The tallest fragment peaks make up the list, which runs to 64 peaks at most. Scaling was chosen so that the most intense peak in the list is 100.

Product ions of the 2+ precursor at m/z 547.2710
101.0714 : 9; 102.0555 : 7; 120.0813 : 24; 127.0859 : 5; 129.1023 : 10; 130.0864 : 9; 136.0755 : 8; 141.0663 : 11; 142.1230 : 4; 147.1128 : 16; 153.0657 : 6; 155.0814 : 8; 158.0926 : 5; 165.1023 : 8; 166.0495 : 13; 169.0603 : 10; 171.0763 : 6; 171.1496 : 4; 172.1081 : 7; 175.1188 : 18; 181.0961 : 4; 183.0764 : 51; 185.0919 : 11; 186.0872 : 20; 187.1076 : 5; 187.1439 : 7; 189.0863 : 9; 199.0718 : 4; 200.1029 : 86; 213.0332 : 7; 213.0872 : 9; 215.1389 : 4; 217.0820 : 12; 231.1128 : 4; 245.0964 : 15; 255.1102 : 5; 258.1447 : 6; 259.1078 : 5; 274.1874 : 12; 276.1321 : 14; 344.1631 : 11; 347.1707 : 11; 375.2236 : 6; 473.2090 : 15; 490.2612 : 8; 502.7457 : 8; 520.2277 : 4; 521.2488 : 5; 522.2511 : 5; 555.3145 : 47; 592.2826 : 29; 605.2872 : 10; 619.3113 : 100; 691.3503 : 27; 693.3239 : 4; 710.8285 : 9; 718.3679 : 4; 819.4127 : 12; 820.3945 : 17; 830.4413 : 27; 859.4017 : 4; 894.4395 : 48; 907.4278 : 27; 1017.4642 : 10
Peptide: AQFQPM[+15.9949]VEK (prob. 0.99)
Modified residues: oxidation on M6; Formula: C48H76N12O15S; Precursor error: +0.1 ppm; Intensity explained: 57%; Cleavages seen: 5 of 8; Measured neutral mass: 1092.527 Da; Order not fixed by the main ion series: A1-Q2, P5-M6, V7-E8
What each peak is: immonium Q (101.07) | immonium E (102.06) | immonium F (120.08) | y1-H2O+ (129.10) | y1-NH3+ (130.09) | y1+ (147.11) | a2+ (172.11) | b2-NH3+ (183.08) | b2+ (200.10) | internal-PM[+15.9949] (245.10) | y2-H2O+ (258.14) | internal-QF (276.13) | internal-PM[+15.9949]V (344.16) | b3+ (347.17) | y3+ (375.22) | internal-PM[+15.9949]VE (473.21) | y8-H2O++ (502.75) | y5-CH4SO+ (555.31) | y5+ (619.31) | y7-CH4SO+ (830.44) | y7+ (894.44)

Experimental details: The sample is from Danio rerio. Conditions of this sample: material: larval heads. Protein cleavage by trypsin. The measurements were made on Q Exactive. These are deconvoluted peaks, so an ion of higher charge, the precursor included, can appear at its 1+ m/z.